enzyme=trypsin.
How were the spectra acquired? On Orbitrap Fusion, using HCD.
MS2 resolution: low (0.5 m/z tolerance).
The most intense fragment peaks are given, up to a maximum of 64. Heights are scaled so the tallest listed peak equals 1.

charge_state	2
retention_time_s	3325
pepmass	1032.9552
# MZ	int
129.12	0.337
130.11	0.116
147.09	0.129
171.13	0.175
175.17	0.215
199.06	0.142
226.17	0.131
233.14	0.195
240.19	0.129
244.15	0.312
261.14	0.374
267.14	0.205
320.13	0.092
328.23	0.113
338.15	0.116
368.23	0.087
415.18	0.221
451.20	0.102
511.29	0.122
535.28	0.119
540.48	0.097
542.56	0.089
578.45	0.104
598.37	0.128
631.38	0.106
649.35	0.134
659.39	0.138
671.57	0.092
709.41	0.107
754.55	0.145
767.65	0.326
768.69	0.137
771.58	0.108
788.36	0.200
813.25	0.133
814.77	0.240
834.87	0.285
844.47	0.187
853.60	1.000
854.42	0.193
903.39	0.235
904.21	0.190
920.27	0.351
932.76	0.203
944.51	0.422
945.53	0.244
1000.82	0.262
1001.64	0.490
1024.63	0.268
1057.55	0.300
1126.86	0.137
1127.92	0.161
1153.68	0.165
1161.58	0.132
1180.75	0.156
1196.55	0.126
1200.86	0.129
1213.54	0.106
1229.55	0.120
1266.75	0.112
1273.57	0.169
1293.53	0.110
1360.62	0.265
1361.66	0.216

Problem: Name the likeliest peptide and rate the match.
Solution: EMVPTFSSEIGVEEDHCR (0.99)

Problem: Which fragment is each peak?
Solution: 175.17 y1+ | 233.14 a2+ | 261.14 b2+ | 415.18 y3+ | 659.39 y5+ | 754.55 y13++ | 788.36 y6+ | 853.60 y15++ | 944.51 y8+ | 945.53 y8+ 13C | 1057.55 y9+ | 1273.57 y11+ | 1360.62 y12+ | 1361.66 y12+ 13C

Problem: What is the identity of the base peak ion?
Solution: At m/z 853.60: y15++, corresponding to the last 15 residues (PTFSSEIGVEEDHCR), charge 2+.

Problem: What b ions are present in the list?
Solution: b2.

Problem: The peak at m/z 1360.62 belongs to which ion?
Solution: m/z 1360.62, ion y12+, the last 12 residues (SSEIGVEEDHCR), charge 1+.

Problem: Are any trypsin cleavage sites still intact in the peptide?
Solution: No, none.